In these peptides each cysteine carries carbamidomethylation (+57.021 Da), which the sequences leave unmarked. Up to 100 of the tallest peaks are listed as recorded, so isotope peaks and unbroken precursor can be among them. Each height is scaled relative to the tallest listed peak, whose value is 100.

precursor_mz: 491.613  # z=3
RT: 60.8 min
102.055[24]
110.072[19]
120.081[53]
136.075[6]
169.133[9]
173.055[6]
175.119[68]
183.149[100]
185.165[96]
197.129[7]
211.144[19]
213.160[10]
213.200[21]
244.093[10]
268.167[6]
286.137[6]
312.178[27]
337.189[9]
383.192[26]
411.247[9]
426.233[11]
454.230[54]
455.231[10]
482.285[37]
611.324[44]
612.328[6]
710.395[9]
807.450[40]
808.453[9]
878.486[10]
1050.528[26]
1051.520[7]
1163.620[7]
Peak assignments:
| m/z | ion |
|---|---|
| 175.119 | y1 +R |
| 312.178 | y2 +H |
| 411.247 | y3 +V |
| 482.285 | y4 +A |
| 611.324 | y5 +E |
| 710.395 | y6 +V |
| 807.450 | y7 +P |
| 878.486 | y8 +A |
| 1050.528 | y10 +GD |
| 1163.620 | y11 +L |
| 213.160 | b2 +VI |
| 185.165 | a2 |
| 169.133 | internal PV-CO |
| 173.055 | internal GD |
| 183.149 | internal IP-CO |
| 197.129 | internal PV |
| 211.144 | internal IP |
| 244.093 | internal GDA |
| 268.167 | internal PLG |
| 286.137 | internal LGD |
| 383.192 | internal PLGD |
| 454.230 | internal PLGDA |
| 102.055 | immonium E |
| 110.072 | immonium H |
| 455.231 | internal PLGDA iso1 |
| 612.328 | y5 iso1 |
| 808.453 | y7 iso1 |
Peptide call: VIPLGDAPVEAVHR
Assignment confidence: 99%
Alternative assignments: none in contention
Backbone bonds with an ion: 11 of 13 | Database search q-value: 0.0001 | Measured neutral mass: 1471.817 Da | Residues whose order the peaks leave open: V1-I2, G5-D6

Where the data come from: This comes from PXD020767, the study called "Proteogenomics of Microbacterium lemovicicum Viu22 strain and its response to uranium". The biological source of the sample is Microbacterium sp. LEw-1055. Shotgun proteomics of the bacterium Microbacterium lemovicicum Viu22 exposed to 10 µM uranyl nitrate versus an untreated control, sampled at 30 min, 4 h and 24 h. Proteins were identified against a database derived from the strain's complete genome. Conditions of this sample: strain: Viu22. The peptides result from digestion with trypsin. Source instrument: Q Exactive HF.